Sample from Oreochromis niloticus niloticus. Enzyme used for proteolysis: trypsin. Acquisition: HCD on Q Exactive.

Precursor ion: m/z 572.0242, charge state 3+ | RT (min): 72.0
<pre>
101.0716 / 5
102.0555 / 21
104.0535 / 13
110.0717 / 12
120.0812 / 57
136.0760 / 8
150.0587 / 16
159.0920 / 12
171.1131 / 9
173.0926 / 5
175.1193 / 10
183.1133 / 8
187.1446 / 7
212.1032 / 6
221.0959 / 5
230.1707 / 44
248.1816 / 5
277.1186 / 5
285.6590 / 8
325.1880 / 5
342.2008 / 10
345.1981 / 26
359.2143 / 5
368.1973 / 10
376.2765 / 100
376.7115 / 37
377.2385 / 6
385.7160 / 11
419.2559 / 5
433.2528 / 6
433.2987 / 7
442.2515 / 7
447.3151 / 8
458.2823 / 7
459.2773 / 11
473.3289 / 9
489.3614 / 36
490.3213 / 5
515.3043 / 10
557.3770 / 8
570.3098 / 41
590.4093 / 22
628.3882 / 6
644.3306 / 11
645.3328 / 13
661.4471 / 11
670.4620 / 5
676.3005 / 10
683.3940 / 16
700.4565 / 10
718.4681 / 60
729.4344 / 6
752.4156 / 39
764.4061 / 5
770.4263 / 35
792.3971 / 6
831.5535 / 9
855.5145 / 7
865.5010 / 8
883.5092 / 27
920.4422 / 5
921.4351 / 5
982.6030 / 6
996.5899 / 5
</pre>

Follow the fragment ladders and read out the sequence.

Precursor m/z 572.0242 at 3+ works out to 1713.051 Da neutral mass.

Starting from water plus a proton (19.018), the y series reads from the C-terminus:
y1 376.2765: +357.2587 = K(+229.16)
y2 489.3614: +113.0849 = L/I
y3 590.4093: +101.0479 = T
y4 661.4471: +71.0378 = A
y5 718.4681: +57.0210 = G
y6 831.5535: +113.0854 = L/I
Subtracting the last y ion from MH+: 882.50 = an unresolved gap

b ladder from the N-terminus, baseline proton = 1.007:
b1 345.1981: +344.1908 = D with the terminal +229.16
b2 442.2515: +97.0534 = P
b3 570.3098: +128.0583 = Q
b4 683.3940: +113.0842 = L/I
b5 770.4263: +87.0323 = S
b6 883.5092: +113.0829 = L/I
b7 996.5899: +113.0807 = L/I

The peptide in the match is (tmt)-DPQLSLIGATIK(tmt), at 1713.044 Da by calculation. The mass differences alone cannot distinguish L from I.

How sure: 99%
What each peak is: 101.0716 imm Q, 171.1131 IG internal, 173.0926 AT internal, 230.1707 cleaved tag, 345.1981 b1, 376.2765 y1, 442.2515 b2, 489.3614 y2, 570.3098 b3, 590.4093 y3, 661.4471 y4, 683.3940 b4, 700.4565 y5-H2O, 718.4681 y5, 752.4156 b5-H2O, 770.4263 b5, 831.5535 y6, 855.5145 a6, 865.5010 b6-H2O, 883.5092 b6, 996.5899 b7